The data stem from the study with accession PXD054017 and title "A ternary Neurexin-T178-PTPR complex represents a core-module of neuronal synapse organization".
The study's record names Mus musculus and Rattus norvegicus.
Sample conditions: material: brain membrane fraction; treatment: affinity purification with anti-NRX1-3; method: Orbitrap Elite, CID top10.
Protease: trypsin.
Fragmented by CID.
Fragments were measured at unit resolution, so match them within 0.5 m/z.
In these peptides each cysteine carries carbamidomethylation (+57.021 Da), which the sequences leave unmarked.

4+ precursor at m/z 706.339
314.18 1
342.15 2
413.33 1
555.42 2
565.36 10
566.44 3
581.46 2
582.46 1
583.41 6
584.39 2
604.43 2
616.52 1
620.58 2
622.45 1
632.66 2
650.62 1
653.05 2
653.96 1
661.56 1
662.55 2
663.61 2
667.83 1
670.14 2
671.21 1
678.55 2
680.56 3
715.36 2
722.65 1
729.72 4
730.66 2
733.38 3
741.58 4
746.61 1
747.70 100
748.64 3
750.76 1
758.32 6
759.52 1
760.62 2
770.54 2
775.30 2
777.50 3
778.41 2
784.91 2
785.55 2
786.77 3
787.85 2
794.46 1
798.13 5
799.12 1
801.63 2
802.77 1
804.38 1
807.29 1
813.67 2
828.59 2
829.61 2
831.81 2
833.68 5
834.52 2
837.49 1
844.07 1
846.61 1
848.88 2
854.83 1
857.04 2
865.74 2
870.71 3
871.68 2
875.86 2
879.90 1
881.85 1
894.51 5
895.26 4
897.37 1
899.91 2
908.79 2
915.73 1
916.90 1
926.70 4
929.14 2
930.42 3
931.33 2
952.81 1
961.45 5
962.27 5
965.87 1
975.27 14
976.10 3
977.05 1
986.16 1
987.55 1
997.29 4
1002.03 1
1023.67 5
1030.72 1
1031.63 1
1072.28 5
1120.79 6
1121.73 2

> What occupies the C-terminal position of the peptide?
The residue is lysine (K).

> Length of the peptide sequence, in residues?
A total of 27 residues.

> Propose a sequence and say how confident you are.
1. GGAGVAGLPPPPWAETTWIYHDGEDTK	near certain, 99%

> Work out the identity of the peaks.
733.38 -> y12(2+), 926.70 -> y15(2+) +WAE, 975.27 -> y16(2+) +P, 1023.67 -> y17(2+) +P, 1072.28 -> y18(2+) +P, 1120.79 -> y19(2+) +P, 747.70 -> y19(3+), 583.41 -> b8, 680.56 -> b9 +P, 777.50 -> b10 +P, 565.36 -> b8-H2O, 566.44 -> b8-H2O isotope, 584.39 -> b8 isotope, 778.41 -> b10 isotope

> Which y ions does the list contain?
y12, y15, y16, y17, y18 and y19.

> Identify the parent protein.
Metal transporter CNNM2 (Cnnm2, Q3TWN3, Mus musculus), residues 216 to 242 (other genes whose proteins hold it: 2).

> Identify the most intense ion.
m/z 747.70 is y19(3+): the last 19 residues (PPPPWAETTWIYHDGEDTK), charge 3+.